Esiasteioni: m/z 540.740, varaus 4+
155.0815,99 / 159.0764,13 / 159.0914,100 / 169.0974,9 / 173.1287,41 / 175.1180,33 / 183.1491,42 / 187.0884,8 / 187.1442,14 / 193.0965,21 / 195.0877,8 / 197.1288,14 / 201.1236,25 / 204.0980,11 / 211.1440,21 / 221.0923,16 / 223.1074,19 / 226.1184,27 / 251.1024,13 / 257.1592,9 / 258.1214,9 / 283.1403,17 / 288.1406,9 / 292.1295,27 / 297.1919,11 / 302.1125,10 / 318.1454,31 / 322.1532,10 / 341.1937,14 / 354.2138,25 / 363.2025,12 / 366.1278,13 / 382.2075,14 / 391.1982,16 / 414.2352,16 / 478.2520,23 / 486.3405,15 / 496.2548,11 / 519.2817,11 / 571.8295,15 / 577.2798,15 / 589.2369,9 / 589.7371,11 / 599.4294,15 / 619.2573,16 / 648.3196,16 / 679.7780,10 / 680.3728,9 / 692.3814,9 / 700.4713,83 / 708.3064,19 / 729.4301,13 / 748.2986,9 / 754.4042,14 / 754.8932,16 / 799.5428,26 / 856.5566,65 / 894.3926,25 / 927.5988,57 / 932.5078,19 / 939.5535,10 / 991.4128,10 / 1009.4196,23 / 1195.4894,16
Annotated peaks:
ion	m/z
y3 +GHK	341.1937
y4 +H	478.2520
y6 +DD	708.3064
y7 +W	894.3926
y8 +D	1009.4196
y9 +W	1195.4894
y10(2+) +Y	679.7780
b3 +AGY	292.1295
b4 +V	391.1982
b5 +W	577.2798
b6 +A	648.3196
y5-H2O(2+)	288.1406
y8-H2O	991.4128
y9-H2O(2+)	589.2369
y9-NH3(2+)	589.7371
y12-NH3(2+)	748.2986
a4	363.2025
int(APG)	226.1184
int(PGY)	318.1454
Imm-W	159.0914
Putative peptide: AGYVWAPGYWDWDDHGHK [confident]
Modifications: none
Monoisotopic mass: 2158.9286 Da
Matched intensity: 31%
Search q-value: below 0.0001
From protein: Uncharacterized protein (Rmet_2242, Q1LL55)
Residues: 53-70
Organism: Cupriavidus metallidurans
Order not shown by the fragments: A1-Y3, P7-G8, G16-K18

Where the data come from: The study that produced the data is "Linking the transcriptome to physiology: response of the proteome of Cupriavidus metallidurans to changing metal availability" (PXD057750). Sample: Cupriavidus metallidurans CH34. The sample: medium: Tris-buffered mineral salt medium with sodium gluconate. Protease used: trypsin. Run on Orbitrap Exploris 480, fragmented with HCD.